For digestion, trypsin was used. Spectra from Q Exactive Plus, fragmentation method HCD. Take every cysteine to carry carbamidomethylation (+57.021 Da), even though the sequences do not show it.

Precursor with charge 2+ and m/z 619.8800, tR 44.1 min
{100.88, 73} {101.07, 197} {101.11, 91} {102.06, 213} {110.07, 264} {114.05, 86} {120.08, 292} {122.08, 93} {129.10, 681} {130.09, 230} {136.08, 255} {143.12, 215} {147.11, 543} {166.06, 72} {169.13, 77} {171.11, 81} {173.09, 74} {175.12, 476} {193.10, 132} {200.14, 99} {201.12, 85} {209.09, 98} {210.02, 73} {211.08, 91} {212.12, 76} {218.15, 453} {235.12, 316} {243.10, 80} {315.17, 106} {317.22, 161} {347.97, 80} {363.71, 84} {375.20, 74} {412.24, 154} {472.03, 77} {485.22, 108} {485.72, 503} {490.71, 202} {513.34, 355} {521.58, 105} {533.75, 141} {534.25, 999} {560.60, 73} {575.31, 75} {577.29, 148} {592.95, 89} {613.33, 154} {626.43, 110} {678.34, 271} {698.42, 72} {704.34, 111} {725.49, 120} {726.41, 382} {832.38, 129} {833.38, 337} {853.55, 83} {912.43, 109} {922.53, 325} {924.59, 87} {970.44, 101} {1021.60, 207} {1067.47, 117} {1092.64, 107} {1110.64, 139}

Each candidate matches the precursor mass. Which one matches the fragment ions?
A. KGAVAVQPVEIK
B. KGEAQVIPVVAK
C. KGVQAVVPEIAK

(B)

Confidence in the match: 0.99
Marked peaks:
m/z 129.10: y1-H2O
m/z 147.11: y1
m/z 218.15: y2
m/z 726.41: b7
m/z 513.34: y5
m/z 922.53: b9
m/z 130.09: y1-NH3
m/z 102.06: immonium E
m/z 1021.60: b10
m/z 101.07: immonium Q
m/z 317.22: y3
m/z 613.33: b6
m/z 412.24: b8++
m/z 1110.64: y11
m/z 725.49: y7
m/z 626.43: y6
m/z 1092.64: b11
m/z 315.17: b3
m/z 200.14: y2-H2O
m/z 101.11: a1
m/z 924.59: y9
m/z 201.12: y2-NH3
m/z 363.71: b7++
m/z 853.55: y8
m/z 698.42: a7